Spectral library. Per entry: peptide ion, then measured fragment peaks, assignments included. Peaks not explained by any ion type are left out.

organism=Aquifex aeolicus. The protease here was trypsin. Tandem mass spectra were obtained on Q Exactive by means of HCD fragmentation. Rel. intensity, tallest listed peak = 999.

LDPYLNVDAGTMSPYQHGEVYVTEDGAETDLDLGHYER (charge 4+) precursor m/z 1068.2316
175.119 220 y1
201.123 194 a2
228.134 193 int. LN
229.118 210 b2
233.128 860 int. PY-CO
261.123 999 int. PY
326.171 195 b3
374.207 463 int. PYL
376.151 317 int. DPY
387.697 229 y6²⁺
461.241 167 a4
467.224 324 y3
488.250 443 int. PYLN
489.237 511 b4
501.752 190 y8²⁺
587.320 355 int. PYLNV
602.318 568 b5
604.282 225 y4
609.791 184 y10²⁺
661.304 743 y5
674.312 162 y11²⁺
699.341 156 b6-NH3
702.348 278 int. PYLNVD
716.360 264 b6
738.340 331 y13²⁺
774.388 664 y6
815.425 235 b7
889.417 607 y7
910.898 283 y16²⁺
965.105 194 y25³⁺
1002.501 489 y8
1011.213 335 y36⁴⁺
1011.459 727 y36⁴⁺ M+1
1011.710 700 y36⁴⁺ M+2
1041.971 200 y18²⁺
1090.482 253 y29³⁺
1117.524 510 y9
1152.514 407 y31³⁺
1184.525 192 y21²⁺
1218.572 795 y10
1223.548 209 y33³⁺
1253.064 218 y22²⁺
1347.623 448 y11
1348.616 454 y11 M+1
1418.653 242 y12
1447.151 204 y25²⁺
1447.649 497 y25²⁺ M+1
1475.676 420 y13
1590.704 327 y14
1719.732 265 y15
1820.792 384 y16
Est. probability: 0.99

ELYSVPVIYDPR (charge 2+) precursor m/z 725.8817
175.119 125 y1
215.138 254 a2
243.133 218 b2
272.171 896 y2
388.185 46 b3-H2O
475.217 156 b4-H2O
493.229 46 b4
588.303 63 int. PVIYD
859.466 999 y7
1045.567 86 y9
1046.558 52 b9-H2O
1208.623 118 y10
Est. probability: 0.99

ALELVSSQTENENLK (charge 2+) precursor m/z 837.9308
157.133 303 a2
185.128 495 b2
243.133 308 int. LE
314.171 670 b3
427.256 343 b4
617.316 117 y5
847.419 196 y7
1062.509 339 y9
1132.507 199 y10-NH3
1149.541 999 y10
1248.604 442 y11
Est. probability: 0.99